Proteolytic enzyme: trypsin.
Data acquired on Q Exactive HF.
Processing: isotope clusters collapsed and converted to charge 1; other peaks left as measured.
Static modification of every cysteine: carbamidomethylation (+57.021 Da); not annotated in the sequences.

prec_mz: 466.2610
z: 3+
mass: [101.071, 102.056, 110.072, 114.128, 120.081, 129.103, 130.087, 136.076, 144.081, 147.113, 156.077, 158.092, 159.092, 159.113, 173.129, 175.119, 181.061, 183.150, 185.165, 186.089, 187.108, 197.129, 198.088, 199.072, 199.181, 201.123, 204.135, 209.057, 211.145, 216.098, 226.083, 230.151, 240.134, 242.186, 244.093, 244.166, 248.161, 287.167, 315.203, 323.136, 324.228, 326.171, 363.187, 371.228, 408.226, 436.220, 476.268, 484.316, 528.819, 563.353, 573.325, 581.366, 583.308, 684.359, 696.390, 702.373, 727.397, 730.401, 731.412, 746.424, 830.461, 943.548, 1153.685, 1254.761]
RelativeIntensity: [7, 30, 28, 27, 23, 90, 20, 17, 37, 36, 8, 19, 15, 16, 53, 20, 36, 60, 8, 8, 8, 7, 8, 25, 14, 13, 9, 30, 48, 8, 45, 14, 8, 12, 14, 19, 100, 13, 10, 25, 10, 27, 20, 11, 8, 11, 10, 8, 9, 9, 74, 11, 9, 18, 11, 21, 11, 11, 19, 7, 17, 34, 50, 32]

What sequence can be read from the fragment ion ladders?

The uncharged mass of the precursor at m/z 466.2610 (3+) is 1395.761 Da.

We read the y series from the C-terminus, starting from water plus a proton (19.018):
y1 147.113: +128.095 = K
y2 248.161: +101.048 = T
y3 363.187: +115.026 = D
y4 476.268: +113.081 = L/I
y5 573.325: +97.057 = P
y6 702.373: +129.048 = E
y7 830.461: +128.088 = K
y8 943.548: +113.087 = L/I
y10 1153.685: +210.137 = maybe L/I + P; order not shown
Last y ion to whole peptide (MH+): 243.08 = maybe D + Q, or E + N, or G + W; order not shown

So far the sequence reads <gap 243.08><gap 210.137>LKEPLDTK, with masses in place of the unread parts. Leu and Ile weigh the same, so both are written L.

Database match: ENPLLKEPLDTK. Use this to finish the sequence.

EN accounts for the 243.08 gap (calc. 243.086).
PL accounts for the 210.137 gap (calc. 210.137).
Its calculated mass is 1395.761 Da, and the precursor gives 1395.761.

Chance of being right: 0.99
Marked peaks: 102.056 a1, 129.103 y1-18, 130.087 y1-17, 147.113 y1, 216.098 a2, 226.083 b2-18, 230.151 y2-18, 244.093 b2, 248.161 y2, 287.167 y5^2+, 323.136 b3-18, 324.228 PLL internal, 326.171 PLD internal, 363.187 y3, 371.228 LKE internal, 436.220 b4-18, 476.268 y4, 484.316 LLKE internal, 528.819 y9^2+, 573.325 y5, 581.366 PLLKE internal, 684.359 y6-18, 702.373 y6, 830.461 y7, 943.548 y8, 1153.685 y10